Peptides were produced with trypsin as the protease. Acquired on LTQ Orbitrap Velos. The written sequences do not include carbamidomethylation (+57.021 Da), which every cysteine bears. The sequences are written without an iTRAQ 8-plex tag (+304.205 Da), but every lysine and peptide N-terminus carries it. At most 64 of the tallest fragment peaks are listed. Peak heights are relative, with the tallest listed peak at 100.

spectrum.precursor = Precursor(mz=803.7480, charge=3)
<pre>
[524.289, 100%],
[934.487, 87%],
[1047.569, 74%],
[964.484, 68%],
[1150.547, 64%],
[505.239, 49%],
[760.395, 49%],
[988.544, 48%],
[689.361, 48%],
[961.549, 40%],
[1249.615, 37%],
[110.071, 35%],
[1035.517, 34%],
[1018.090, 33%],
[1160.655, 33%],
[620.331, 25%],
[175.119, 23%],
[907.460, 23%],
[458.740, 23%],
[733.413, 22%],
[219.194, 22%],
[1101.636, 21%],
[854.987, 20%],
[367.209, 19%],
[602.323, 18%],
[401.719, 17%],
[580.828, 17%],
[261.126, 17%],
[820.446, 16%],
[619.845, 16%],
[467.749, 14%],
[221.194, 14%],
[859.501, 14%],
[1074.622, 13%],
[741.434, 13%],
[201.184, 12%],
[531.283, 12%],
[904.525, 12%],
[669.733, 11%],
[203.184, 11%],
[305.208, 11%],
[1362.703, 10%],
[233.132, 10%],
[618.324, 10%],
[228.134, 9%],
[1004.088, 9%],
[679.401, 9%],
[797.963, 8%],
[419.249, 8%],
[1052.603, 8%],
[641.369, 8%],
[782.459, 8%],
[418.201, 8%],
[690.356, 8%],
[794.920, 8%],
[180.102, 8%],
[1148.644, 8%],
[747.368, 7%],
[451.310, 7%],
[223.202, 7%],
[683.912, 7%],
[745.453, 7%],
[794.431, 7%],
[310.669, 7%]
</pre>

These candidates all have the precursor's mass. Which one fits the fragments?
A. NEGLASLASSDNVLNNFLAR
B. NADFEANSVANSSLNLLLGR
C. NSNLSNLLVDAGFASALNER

Result: C, NSNLSNLLVDAGFASALNER.

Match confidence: probable
Ion assignments:
934.487: b6+
1047.569: b7+
964.484: y9+
1150.547: y11+
760.395: y7+
689.361: y6+
1249.615: y12+
1035.517: y10+
1160.655: b8+
620.331: b3+
175.119: y1+
907.460: y8+
733.413: b4+
602.323: y5+
820.446: b5+
531.283: y4+
1362.703: y13+
228.134: internal NL
419.249: b1+
418.201: y3+